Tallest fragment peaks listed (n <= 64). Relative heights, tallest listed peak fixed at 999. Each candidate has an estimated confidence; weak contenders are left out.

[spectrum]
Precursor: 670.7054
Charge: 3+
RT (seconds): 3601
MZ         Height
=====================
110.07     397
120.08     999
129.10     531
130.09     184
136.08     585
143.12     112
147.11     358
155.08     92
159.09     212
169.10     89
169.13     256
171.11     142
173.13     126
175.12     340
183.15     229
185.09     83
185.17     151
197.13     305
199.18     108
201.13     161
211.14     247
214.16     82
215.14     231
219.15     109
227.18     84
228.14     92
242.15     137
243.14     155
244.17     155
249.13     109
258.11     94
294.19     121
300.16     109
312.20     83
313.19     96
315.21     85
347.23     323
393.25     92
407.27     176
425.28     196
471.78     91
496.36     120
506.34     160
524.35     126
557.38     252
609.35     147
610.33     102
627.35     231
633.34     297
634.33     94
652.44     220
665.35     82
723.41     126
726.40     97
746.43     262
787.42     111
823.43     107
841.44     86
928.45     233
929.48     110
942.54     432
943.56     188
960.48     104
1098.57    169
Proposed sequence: QLASLNLQEAPVIGAFNPK
Est. probability: 0.90
Also possible: none
Mods: none
Chemical formula: C91H148N24O27
Calculated monoisotopic mass: 2009.0946 Da
Error: -0.1 ppm
Intensity explained: 35%
Cleavages seen: 8 of 18
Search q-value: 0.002
Order taken from the database: Q1-L2, S4-N6, L7-A10, P11-V12, G14-N17
Matched peaks:
120.08	immonium F
129.10	y1-18
942.54	y9
147.11	y1
633.34	y6
746.43	y7
627.35	b6
130.09	y1-17
244.17	y2
609.35	b6-18
242.15	b2
723.41	b7-17
610.33	b6-17
313.19	b3
471.78	y9^2
214.16	a2

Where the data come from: Enzyme: trypsin. Fragmentation used: HCD.